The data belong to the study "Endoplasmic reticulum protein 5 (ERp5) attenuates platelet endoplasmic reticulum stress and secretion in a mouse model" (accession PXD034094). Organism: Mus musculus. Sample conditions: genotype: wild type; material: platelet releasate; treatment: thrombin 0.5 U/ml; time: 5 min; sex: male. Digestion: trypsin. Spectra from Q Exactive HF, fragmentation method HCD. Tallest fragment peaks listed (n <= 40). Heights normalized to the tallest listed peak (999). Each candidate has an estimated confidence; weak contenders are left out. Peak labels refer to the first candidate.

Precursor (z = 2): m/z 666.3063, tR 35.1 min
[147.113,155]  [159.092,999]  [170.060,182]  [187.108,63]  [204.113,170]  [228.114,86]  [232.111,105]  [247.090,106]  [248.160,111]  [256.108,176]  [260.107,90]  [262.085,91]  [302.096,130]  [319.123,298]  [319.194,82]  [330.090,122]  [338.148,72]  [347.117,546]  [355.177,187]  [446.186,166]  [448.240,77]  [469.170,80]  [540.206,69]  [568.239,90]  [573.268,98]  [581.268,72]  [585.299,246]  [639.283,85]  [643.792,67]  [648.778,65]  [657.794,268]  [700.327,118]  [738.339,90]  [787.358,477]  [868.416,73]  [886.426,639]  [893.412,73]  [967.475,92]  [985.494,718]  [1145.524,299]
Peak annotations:
- y1 +K, 147.11
- y2 +T, 248.16
- y3 +A, 319.19
- y4 +E, 448.24
- y5 +H, 585.30
- y6 +D, 700.33
- y7 +S, 787.36
- y8 +V, 886.43
- y9 +V, 985.49
- y10 +C(cam), 1145.52
- y10 2+, 573.27
- b2 +WC(cam), 347.12
- b3 +V, 446.19
- y8-H2O, 868.42
- y9-H2O, 967.48
- a2, 319.12
- precursor-NH3 2+, 657.79
- internal VS, 187.11
- internal C(cam)V-CO, 232.11
- internal C(cam)V, 260.11
- internal HEA, 338.15
- internal SDHE, 469.17
- Imm-W, 159.09
Peptide call: WC(cam)VVSDHEATK (99%)
Modifications: carbamidomethylation on C2; Elemental formula: C57H86N16O19S; Monoisotopic mass: 1330.5976 Da; Explained intensity: 76%; Backbone bonds with an ion: 10 of 10; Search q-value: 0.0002; Source protein: Inhibitor of carbonic anhydrase (Inhca, Q9DBD0); Neutral mass: 1330.598 Da